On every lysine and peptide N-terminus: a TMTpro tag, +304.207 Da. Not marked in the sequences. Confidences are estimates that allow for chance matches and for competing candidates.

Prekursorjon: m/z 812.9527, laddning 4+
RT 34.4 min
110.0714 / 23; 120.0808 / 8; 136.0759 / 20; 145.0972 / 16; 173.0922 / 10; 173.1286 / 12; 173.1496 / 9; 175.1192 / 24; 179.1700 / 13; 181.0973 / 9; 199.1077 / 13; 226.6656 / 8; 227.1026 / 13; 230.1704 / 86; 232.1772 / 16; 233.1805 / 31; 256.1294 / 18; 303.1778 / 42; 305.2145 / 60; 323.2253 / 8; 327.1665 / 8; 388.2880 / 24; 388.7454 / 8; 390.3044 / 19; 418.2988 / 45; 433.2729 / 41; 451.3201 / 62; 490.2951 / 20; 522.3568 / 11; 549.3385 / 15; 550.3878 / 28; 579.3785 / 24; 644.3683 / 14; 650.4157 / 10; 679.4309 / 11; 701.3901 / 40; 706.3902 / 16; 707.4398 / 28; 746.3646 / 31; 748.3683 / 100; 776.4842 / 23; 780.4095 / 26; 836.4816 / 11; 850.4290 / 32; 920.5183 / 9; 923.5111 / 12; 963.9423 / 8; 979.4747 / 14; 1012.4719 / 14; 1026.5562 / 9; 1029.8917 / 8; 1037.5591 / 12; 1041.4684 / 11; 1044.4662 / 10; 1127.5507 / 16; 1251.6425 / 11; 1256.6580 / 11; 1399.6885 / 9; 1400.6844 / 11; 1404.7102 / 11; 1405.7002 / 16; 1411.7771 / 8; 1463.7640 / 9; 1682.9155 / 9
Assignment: LMGEDEKPAAKENSEGAGAK (prob. 99%)
PTMs: only the fixed ones; Calculated mass: 3247.7865 Da; Matched intensity: 29%; Backbone bonds with an ion: 13 of 19; Protein match: Prefoldin subunit 2 (PFDN2, Q9UHV9); Species: Homo sapiens; Neutral mass: 3247.782 Da
What each peak is:
451.3201 → y1
522.3568 → y2
579.3785 → y3
650.4157 → y4
707.4398 → y5
836.4816 → y6
923.5111 → y7
1037.5591 → y8
418.2988 → b1
549.3385 → b2
850.4290 → b5
979.4747 → b6
1411.7771 → b7
706.3902 → b7^2
390.3044 → a1
305.2145 → tag ion

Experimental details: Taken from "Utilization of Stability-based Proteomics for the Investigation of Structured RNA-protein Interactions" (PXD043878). The origin of the sample is Homo sapiens. Sample conditions: strain: LNCaP; material: nuclear lysate. Proteins were digested with trypsin. Fragmentation: HCD; instrument: Orbitrap Exploris 480.